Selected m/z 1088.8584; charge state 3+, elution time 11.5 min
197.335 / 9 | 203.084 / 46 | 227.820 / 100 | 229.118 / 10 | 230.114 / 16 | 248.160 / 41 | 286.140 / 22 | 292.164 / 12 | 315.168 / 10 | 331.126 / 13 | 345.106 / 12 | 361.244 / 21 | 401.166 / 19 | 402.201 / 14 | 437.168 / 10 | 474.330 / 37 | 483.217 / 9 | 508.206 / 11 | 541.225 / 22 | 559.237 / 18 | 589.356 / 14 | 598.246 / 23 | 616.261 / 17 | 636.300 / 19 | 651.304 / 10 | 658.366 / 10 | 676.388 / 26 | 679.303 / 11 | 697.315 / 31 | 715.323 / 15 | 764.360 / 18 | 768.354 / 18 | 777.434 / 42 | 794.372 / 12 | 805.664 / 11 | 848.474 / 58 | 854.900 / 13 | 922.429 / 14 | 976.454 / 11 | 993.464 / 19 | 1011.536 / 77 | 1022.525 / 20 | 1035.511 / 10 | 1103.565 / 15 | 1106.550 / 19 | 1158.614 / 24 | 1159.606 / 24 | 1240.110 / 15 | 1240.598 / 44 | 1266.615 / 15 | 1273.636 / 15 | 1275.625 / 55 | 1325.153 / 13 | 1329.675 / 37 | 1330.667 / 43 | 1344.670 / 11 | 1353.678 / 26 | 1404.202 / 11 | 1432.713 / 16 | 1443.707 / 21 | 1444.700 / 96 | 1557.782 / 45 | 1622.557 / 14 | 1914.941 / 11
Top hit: GDLDGTGVAGSEYKQTQIN[+0.9840]GNFYATSDLITK (low); GDLDGTGVAGSEYKQTQINGN[+0.9840]FYATSDLITK (very low)
The site of the modification is ambiguous.
Observed mass: 3263.553 Da
Marked peaks (best match): int(DL) (229.12), int(QT) (230.11), y2 (248.16), b3 (286.14), int(YK) (292.16), int(GTGV) (315.17), int(DGTG) (331.13), y3 (361.24), b4 (401.17), int(GSEY) (437.17), y4 (474.33), b6-H2O (541.23), b6 (559.24), y5 (589.36), b7-H2O (598.25), b7 (616.26), y6-H2O (658.37), y6 (676.39), b8-H2O (697.32), b8 (715.32), b9-H2O (768.35), y7 (777.43), y8 (848.47), y9 (1011.54), y19++ (1103.57), y10 (1158.61), y22++ (1240.11), y23-H2O++ (1266.62), y23++ (1275.63), y24++ (1325.15), y12 (1329.68), y25-H2O++ (1344.67), y25++ (1353.68), y26++ (1404.20), y27++ (1432.71), y13 (1444.70), y14 (1557.78), y17 (1914.94)

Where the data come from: The digestion used trypsin. Source instrument: Orbitrap Exploris 240.